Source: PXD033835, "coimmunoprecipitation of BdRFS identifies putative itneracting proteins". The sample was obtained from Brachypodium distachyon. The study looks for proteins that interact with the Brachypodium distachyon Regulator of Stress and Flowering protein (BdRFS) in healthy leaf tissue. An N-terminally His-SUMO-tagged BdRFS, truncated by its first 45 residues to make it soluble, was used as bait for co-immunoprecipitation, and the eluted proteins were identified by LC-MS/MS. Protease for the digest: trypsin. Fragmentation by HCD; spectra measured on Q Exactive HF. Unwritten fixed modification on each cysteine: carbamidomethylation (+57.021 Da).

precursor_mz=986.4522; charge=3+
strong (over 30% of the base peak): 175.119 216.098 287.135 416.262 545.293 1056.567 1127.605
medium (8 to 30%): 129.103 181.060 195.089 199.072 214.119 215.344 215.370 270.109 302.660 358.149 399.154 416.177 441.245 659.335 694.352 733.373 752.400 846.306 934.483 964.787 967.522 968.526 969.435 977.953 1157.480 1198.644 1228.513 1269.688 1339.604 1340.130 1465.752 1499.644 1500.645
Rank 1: SQAETGEIKGHYLN(deam)ATVGTCEEM(ox)MKR - possible; else SQAETGEIKGHYLNATVGTCEEM(ox)MKR via the M+1 peak - unlikely
Either deamidation, or the instrument picked a heavier isotope.
Explained peaks (first sequence):
ion	m/z
y(1)	175.119
b(2)-NH3	199.072
b(2)	216.098
b(3)-NH3	270.109
b(3)	287.135
int GHY	358.149
b(4)-NH3	399.154
b(4)	416.177
y(9)	1157.480